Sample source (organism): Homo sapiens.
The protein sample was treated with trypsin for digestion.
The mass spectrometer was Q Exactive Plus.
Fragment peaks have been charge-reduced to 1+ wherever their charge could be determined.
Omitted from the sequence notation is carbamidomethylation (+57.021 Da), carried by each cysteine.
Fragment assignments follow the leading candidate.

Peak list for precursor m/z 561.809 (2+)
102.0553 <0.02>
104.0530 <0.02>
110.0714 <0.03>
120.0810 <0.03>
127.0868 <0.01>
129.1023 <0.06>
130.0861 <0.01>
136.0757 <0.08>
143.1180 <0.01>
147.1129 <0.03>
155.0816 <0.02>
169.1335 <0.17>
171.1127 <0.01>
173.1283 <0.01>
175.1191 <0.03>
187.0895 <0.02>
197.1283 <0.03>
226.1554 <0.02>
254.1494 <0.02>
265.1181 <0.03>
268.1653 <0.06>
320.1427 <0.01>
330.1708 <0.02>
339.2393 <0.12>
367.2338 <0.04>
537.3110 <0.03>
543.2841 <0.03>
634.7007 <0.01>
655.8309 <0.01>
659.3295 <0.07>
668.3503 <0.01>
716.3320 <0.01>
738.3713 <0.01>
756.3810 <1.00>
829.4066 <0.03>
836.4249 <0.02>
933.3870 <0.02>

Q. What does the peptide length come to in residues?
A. A total of 11 residues.

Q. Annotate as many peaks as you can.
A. GP-CO internal at 127.0868; a2 at 143.1180; GP internal at 155.0816; PV-CO internal at 169.1335; b2 at 171.1127; y1 at 175.1191; PV internal at 197.1283; GPV internal at 254.1494; b3 at 268.1653; y6^2 at 330.1708; a4 at 339.2393; b4 at 367.2338; y6 at 659.3295; y7 at 756.3810

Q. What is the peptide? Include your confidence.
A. LGPVPPGLCGR
Certainty: 99%

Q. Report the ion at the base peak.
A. The ion at m/z 756.3810 is y7, corresponding to the last 7 residues (PPGLCGR), charge 1+.

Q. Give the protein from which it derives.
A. E3 ubiquitin-protein ligase TRIM4 (TRIM4, Q9C037), residues 79 to 89.

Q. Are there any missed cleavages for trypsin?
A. No site was missed.

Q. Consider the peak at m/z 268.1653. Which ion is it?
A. m/z 268.1653 is b3: the first 3 residues (LGP), charge 1+.